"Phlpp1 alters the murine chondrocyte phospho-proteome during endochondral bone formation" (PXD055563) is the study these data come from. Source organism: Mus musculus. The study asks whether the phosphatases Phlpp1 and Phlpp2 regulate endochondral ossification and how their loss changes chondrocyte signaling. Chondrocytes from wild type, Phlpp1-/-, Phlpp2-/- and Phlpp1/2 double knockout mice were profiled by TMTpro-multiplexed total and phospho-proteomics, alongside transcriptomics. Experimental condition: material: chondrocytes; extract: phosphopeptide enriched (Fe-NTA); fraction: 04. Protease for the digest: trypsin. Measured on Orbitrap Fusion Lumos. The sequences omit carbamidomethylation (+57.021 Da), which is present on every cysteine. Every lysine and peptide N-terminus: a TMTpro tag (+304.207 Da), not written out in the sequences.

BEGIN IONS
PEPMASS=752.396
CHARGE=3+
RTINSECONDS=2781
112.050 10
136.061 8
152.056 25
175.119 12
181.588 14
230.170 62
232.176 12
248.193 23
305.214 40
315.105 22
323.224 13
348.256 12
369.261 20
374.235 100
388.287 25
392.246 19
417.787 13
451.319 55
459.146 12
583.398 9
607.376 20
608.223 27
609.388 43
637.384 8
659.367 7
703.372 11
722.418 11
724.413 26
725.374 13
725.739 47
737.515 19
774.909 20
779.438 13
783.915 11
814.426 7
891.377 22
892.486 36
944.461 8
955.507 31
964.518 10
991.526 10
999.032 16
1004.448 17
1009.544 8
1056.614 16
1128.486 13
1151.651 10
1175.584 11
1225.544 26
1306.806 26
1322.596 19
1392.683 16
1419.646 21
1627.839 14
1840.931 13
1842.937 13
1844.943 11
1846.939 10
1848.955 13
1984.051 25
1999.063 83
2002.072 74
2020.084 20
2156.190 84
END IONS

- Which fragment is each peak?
  * 305.214 = tag ion
* 451.319 = y1
* 607.376 = y6++
* 609.388 = y3
* 722.418 = y8++
* 724.413 = y4
* 774.909 = b9-H3PO4++
* 779.438 = y9++
* 892.486 = y11++
* 944.461 = b6-H3PO4

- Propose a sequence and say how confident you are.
  S(ph)PENTEGKDGTK (0.99)

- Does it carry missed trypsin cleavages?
  1 missed: after K8.

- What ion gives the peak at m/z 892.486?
  m/z 892.486, ion y11++, the last 11 residues (PENTEGKDGTK), charge 2+.

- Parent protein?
  High mobility group nucleosome-binding domain-containing protein 3 (Hmgn3, Q9DCB1), residues 6 to 17.